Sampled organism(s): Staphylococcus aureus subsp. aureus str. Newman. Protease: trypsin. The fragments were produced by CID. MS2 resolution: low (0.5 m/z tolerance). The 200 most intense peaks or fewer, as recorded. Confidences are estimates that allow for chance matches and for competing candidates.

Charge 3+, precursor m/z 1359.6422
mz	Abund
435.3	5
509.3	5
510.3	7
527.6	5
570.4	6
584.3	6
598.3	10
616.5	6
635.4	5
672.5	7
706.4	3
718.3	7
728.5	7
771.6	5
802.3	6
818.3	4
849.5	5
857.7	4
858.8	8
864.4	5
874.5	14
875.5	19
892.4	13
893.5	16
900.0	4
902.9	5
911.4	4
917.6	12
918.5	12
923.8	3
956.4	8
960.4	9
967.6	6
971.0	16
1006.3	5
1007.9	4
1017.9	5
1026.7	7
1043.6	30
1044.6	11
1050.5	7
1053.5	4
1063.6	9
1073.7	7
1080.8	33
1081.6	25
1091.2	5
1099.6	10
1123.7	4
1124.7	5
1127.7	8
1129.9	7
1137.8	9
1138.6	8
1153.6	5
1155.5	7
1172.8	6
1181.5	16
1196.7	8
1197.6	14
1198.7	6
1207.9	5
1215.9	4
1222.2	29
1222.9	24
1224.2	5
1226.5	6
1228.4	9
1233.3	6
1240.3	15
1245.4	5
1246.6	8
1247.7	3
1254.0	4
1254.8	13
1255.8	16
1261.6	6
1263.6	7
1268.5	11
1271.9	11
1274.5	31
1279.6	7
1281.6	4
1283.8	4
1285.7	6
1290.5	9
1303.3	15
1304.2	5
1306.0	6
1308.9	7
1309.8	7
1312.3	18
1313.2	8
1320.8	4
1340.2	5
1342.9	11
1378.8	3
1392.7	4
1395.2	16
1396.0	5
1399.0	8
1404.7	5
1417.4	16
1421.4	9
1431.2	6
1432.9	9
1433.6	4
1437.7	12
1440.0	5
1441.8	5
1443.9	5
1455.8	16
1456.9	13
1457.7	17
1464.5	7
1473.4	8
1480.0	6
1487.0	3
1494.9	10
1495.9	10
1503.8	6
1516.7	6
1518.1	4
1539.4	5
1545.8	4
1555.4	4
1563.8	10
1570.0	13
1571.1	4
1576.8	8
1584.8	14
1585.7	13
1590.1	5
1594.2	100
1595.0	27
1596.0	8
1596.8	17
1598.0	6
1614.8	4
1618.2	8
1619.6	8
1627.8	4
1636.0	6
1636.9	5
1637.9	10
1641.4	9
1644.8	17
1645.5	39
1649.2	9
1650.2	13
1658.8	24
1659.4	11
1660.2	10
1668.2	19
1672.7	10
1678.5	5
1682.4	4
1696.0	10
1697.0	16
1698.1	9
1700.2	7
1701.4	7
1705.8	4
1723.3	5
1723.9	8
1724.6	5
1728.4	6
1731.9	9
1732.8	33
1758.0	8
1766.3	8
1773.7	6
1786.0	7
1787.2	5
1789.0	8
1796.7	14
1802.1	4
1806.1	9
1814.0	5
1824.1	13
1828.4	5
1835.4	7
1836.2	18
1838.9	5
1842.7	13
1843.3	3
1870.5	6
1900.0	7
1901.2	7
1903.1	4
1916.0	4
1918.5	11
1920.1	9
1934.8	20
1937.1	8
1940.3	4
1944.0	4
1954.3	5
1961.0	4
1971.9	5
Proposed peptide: EEHGYFEPQQFENPANPEVHELTTGPELLQQFEGK[Label:13C(6)15N(2)]
Match confidence: 0.90
PTMs: a heavy SILAC label on K35 | Monoisotopic mass: 4075.8956 Da | Share of listed intensity explained: 11% | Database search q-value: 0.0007 | Protein match: Cysteine synthase (cysK, P63870) | Location: 136-170 | Organism: Staphylococcus aureus | Observed mass: 4075.905 Da | Residues the ladder does not order: E1-E7, P8-F11, E12-P14, P17-L22, T23-G25, E27-K35
Fragment annotation:
598.3 → b5-H2O or y5-H2O
892.4 → b7
1063.6 → b18-H2O++
1080.8 → y19++
1081.6 → y9-H2O
1099.6 → y9
1137.8 → y20++
1181.5 → b20-H2O++
1196.7 → y10
1392.7 → b11
1437.7 → y13-H2O
1455.8 → y13
1456.9 → y13 13C
1732.8 → b14